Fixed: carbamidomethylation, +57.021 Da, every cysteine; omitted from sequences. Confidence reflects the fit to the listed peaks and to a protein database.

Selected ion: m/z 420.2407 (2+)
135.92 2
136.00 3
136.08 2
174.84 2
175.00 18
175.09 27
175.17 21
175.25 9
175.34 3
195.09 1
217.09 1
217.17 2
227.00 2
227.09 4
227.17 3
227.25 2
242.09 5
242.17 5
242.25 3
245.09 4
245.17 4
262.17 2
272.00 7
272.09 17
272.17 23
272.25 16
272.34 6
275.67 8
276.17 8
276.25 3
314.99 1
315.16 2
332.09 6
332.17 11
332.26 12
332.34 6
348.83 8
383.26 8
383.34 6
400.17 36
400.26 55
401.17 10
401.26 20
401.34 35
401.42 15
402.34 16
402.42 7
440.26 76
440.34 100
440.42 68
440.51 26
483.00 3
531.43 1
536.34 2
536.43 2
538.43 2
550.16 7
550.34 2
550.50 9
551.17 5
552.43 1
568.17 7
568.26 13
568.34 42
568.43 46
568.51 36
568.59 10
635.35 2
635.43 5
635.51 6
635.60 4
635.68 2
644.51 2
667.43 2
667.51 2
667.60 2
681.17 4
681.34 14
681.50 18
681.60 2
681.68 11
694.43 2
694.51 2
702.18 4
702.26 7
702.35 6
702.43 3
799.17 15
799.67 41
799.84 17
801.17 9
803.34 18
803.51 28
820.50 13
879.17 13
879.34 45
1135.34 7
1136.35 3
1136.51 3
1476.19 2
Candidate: TGIQPAPR - 95%
Monoisotopic mass: 838.4661 Da
Mass error: +0.9 ppm
Explained intensity: 23%
Measured neutral mass: 838.467 Da
Stretches of unproven order: T1-G2, P5-P7
Annotated peaks: 175.09: y1 | 440.34: y4 | 568.43: y5 | 681.50: y6 | 400.26: b4 | 383.26: b4-NH3 | 272.09: y2 or b3 | 550.50: b6-H2O or y5-H2O | 401.17: b4 isotope

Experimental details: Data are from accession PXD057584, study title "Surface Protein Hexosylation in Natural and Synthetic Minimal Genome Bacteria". Organisms in this study: Mycoplasmoides genitalium G37 and Mycoplasma mycoides subsp. capri str. GM12. Sample conditions: strain: JCVI-Syn3A; material: membrane-enriched cell fraction; genotype: synthetic minimal genome; medium: SP4 medium with 3 mg/mL maltose; time: stationary phase; extract: trypsin/Lys-C digest, C18 cleanup. Digestion protease: trypsin. The data come from LTQ Orbitrap Velos Pro. Fragment tolerance: 0.5 m/z.